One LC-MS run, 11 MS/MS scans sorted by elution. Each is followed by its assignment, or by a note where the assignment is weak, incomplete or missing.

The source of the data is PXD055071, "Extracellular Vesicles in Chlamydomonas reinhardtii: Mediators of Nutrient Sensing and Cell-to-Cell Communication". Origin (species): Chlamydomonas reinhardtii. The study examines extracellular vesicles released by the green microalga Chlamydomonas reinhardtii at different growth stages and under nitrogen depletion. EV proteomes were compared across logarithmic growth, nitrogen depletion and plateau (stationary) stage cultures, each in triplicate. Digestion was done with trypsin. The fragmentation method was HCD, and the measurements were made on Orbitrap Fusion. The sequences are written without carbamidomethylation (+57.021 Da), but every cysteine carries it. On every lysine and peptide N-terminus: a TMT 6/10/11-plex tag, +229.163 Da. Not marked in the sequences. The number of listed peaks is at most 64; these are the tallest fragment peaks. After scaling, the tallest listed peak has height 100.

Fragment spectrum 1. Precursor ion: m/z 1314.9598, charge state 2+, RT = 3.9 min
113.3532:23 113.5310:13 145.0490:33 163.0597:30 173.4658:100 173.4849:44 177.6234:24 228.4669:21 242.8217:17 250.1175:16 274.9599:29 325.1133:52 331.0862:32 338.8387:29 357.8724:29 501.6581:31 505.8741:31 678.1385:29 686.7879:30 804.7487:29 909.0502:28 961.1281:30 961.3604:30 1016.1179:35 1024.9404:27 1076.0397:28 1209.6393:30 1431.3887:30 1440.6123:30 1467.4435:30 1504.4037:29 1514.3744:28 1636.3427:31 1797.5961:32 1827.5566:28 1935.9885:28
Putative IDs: unidentified

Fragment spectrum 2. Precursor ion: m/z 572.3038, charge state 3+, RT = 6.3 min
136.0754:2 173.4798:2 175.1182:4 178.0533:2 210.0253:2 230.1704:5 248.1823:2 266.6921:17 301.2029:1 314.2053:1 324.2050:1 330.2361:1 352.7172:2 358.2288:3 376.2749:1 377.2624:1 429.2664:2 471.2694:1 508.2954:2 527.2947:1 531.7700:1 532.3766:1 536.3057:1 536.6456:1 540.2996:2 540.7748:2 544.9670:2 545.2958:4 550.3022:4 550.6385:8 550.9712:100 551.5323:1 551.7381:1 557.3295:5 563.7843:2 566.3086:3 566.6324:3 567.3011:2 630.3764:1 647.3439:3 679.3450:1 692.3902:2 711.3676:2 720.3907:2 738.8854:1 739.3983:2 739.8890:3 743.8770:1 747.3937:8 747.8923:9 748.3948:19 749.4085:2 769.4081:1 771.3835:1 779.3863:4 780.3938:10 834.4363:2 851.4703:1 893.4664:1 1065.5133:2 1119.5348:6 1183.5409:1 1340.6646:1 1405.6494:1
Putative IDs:
1. QAQYNSM(+15.99)DKR (prob. 95%)
Peak assignments: 175.12 = y1 | 532.38 = y2 | 266.69 = y2++ | 324.21 = y3++ | 679.35 = y9++ | 358.23 = b1 | 429.27 = b2 | 557.33 = b3 | 720.39 = b4 | 834.44 = b5 | 1183.54 = b8 | 630.38 = y3-NH3 | 1340.66 = y9-NH3 | 647.34 = y9-CH4SO++ | 540.30 = b3-NH3 | 1119.53 = b8-CH4SO | 330.24 = a1 | 692.39 = a4 | 550.97 = prec-CH4SO+++ | 566.31 = prec-H2O+++ | 566.63 = prec-NH3+++ | 136.08 = Y immonium | 230.17 = intact tag

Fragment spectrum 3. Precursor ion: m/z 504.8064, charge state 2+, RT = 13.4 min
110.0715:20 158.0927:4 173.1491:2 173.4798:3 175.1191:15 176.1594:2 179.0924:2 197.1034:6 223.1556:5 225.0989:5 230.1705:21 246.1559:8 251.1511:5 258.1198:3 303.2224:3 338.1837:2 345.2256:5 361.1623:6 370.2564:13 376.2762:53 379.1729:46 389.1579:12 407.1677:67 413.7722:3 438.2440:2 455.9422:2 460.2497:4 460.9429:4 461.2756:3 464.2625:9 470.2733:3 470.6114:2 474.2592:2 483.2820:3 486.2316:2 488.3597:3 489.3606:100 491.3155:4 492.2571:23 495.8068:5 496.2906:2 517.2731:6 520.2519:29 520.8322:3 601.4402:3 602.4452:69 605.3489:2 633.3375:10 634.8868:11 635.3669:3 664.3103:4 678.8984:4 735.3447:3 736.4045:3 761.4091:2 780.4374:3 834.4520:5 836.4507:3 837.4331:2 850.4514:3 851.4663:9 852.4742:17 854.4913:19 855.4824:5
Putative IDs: none found

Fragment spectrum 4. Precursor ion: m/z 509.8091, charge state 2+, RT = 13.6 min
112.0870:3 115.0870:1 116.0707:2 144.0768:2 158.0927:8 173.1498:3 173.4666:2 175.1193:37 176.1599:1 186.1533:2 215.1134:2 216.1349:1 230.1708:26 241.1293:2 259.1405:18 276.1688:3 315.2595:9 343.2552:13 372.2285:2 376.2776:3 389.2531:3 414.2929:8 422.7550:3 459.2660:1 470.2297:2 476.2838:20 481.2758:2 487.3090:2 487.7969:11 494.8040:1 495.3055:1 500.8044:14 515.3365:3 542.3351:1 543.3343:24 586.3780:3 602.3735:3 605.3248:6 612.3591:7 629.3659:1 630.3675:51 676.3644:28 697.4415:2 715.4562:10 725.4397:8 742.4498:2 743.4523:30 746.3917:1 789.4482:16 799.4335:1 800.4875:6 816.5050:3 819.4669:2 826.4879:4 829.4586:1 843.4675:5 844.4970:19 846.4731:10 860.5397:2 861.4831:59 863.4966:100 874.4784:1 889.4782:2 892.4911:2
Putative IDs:
1. LAESITR (prob. 95%)
Peak assignments: 175.12 = y1 | 276.17 = y2 | 389.25 = y3 | 476.28 = y4 | 605.32 = y5 | 676.36 = y6 | 343.26 = b1 | 414.29 = b2 | 543.33 = b3 | 630.37 = b4 | 743.45 = b5 | 844.50 = b6 | 158.09 = y1-NH3 | 259.14 = y2-NH3 | 372.23 = y3-NH3 | 612.36 = b4-H2O | 725.44 = b5-H2O | 826.49 = b6-H2O | 315.26 = a1 | 515.34 = a3 | 602.37 = a4 | 715.46 = a5 | 816.51 = a6 | 500.80 = prec-H2O++ | 112.09 = R-NH3 immonium | 230.17 = intact tag

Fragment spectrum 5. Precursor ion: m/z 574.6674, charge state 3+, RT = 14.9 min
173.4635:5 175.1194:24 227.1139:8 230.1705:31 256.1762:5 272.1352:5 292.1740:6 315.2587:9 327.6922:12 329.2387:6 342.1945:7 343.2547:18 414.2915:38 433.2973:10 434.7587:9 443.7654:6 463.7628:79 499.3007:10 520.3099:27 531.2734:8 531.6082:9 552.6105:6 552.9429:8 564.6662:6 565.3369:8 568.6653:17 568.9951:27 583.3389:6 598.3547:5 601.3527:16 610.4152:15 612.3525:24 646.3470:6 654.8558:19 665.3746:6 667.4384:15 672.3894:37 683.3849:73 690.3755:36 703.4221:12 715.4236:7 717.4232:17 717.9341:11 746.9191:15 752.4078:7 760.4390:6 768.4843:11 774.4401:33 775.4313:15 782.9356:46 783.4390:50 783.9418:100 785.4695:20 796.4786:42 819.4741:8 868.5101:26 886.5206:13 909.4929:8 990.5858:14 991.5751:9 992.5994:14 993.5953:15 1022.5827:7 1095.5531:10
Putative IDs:
1. IAPVGESRPSPLNR (prob. 99%)
Peak assignments: 175.12 = y1 | 499.30 = y4 | 683.38 = y6 | 342.19 = y6++ | 463.76 = y8++ | 654.86 = y12++ | 690.38 = y13++ | 343.25 = b1 | 414.29 = b2 | 610.42 = b4 | 667.44 = b5 | 796.48 = b6 | 520.31 = b8++ | 612.35 = b10++ | 717.42 = b12++ | 774.44 = b13++ | 272.14 = y2-NH3 | 665.37 = y6-H2O | 909.49 = y8-NH3 | 1095.55 = y10-NH3 | 646.35 = y12-NH3++ | 1022.58 = b8-NH3 | 315.26 = a1 | 768.48 = a6 | 568.67 = prec-H2O+++ | 569.00 = prec-NH3+++ | 230.17 = intact tag

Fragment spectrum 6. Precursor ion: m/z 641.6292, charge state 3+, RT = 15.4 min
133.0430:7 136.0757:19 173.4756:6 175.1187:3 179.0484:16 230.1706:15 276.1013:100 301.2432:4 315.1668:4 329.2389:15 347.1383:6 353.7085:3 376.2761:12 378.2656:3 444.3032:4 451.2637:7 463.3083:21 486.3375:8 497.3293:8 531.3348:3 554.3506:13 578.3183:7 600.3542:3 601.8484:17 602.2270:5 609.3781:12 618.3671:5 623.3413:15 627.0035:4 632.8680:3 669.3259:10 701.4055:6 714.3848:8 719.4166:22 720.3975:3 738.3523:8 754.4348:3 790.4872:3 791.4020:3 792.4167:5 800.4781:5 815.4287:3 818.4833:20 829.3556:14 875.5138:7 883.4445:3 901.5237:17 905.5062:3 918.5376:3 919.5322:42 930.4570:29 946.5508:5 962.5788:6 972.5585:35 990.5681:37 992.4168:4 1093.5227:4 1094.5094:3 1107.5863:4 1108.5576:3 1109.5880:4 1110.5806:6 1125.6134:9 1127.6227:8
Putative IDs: no confident match

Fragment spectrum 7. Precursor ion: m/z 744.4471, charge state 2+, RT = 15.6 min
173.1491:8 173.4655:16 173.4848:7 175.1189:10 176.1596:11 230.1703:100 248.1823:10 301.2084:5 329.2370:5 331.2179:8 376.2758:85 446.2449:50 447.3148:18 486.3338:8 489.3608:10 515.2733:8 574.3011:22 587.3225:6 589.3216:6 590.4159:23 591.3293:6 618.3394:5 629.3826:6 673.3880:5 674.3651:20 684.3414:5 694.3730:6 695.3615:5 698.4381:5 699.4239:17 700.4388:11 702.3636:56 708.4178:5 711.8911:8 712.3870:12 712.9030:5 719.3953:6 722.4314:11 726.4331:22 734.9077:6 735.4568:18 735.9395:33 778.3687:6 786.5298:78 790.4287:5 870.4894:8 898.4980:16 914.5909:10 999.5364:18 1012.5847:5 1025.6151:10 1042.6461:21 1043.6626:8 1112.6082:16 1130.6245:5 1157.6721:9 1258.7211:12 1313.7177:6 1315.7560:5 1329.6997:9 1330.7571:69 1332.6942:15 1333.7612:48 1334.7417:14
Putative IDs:
1. TDQQPVTLK (prob. 95%)
Peak assignments: 376.28 = y1 | 489.36 = y2 | 786.53 = y5 | 914.59 = y6 | 1042.65 = y7 | 1157.67 = y8 | 331.22 = b1 | 446.24 = b2 | 574.30 = b3 | 702.36 = b4 | 999.54 = b7 | 1112.61 = b8 | 1025.62 = y7-NH3 | 674.37 = a4 | 735.94 = prec-NH3++ | 230.17 = intact tag

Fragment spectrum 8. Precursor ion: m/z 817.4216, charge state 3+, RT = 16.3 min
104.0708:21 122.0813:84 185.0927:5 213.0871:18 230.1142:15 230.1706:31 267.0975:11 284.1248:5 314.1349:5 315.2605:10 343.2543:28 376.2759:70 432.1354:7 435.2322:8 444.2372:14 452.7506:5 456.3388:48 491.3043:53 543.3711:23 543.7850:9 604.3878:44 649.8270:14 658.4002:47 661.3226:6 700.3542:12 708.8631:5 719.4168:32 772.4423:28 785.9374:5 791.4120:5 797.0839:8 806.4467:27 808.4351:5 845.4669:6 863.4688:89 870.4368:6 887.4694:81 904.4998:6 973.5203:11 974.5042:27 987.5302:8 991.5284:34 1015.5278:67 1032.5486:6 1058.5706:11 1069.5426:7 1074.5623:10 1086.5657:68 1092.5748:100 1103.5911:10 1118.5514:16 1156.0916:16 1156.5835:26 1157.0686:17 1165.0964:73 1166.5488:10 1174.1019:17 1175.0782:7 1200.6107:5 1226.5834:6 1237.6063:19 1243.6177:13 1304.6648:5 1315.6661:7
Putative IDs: no reliable match

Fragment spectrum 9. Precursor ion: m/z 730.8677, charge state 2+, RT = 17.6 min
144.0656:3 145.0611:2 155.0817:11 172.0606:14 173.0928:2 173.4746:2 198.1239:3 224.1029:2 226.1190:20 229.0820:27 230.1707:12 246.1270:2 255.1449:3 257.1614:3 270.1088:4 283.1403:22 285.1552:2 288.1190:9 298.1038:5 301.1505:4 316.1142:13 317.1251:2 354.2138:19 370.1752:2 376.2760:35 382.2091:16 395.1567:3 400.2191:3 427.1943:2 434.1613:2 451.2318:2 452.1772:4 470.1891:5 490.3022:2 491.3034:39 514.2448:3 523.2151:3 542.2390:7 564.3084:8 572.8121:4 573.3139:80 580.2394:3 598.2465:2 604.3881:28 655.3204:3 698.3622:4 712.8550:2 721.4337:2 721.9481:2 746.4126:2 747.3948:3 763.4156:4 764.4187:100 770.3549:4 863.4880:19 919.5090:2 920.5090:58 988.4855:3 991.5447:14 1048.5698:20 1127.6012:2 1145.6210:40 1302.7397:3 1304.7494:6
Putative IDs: unidentified

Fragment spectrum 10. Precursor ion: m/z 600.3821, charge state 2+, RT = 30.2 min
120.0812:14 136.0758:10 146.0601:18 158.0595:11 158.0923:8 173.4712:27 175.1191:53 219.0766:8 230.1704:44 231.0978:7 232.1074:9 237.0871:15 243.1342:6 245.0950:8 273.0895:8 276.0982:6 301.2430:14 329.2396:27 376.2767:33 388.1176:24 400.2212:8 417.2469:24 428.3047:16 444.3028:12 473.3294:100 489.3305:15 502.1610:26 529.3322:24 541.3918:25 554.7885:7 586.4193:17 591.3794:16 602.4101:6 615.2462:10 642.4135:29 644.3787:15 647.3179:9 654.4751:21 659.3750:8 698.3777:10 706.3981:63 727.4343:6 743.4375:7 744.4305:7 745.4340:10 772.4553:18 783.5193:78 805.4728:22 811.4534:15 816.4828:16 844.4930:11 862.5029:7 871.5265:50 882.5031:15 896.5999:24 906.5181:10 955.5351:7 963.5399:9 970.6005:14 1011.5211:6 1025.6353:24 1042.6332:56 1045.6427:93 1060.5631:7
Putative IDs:
1. VVLLELER (prob. 95%)
Peak assignments: 175.12 = y1 | 417.25 = y3 | 659.38 = y5 | 772.46 = y6 | 871.53 = y7 | 329.24 = b1 | 428.30 = b2 | 541.39 = b3 | 654.48 = b4 | 783.52 = b5 | 896.60 = b6 | 1025.64 = b7 | 158.09 = y1-NH3 | 400.22 = y3-NH3 | 301.24 = a1 | 591.38 = prec-H2O++ | 230.17 = intact tag

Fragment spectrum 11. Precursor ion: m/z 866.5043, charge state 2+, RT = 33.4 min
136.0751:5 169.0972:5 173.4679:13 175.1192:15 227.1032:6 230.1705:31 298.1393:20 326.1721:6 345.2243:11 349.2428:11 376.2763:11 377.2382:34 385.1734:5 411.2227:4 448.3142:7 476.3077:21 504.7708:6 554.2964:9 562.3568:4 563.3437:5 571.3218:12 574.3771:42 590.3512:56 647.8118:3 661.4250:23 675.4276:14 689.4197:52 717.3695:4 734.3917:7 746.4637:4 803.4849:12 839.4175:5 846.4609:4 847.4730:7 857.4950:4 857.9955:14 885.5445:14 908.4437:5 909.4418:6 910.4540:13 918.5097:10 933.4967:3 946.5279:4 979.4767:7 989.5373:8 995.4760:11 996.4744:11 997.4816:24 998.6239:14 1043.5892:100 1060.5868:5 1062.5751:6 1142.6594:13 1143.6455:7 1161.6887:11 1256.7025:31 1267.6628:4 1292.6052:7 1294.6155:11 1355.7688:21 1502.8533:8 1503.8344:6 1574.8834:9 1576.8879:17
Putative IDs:
1. FVNVPVLYPEVAR (prob. 99%)
Peak assignments: 175.12 = y1 | 345.22 = y3 | 571.32 = y5 | 847.47 = y7 | 1043.59 = y9 | 1142.66 = y10 | 1256.70 = y11 | 1355.77 = y12 | 377.24 = b1 | 476.31 = b2 | 590.35 = b3 | 689.42 = b4 | 885.54 = b6 | 998.62 = b7 | 1161.69 = b8 | 554.30 = y5-NH3 | 349.24 = a1 | 448.31 = a2 | 562.36 = a3 | 661.43 = a4 | 857.50 = prec-H2O++ | 858.00 = prec-NH3++ | 227.10 = internal PE | 326.17 = internal PEV | 136.08 = Y immonium | 230.17 = intact tag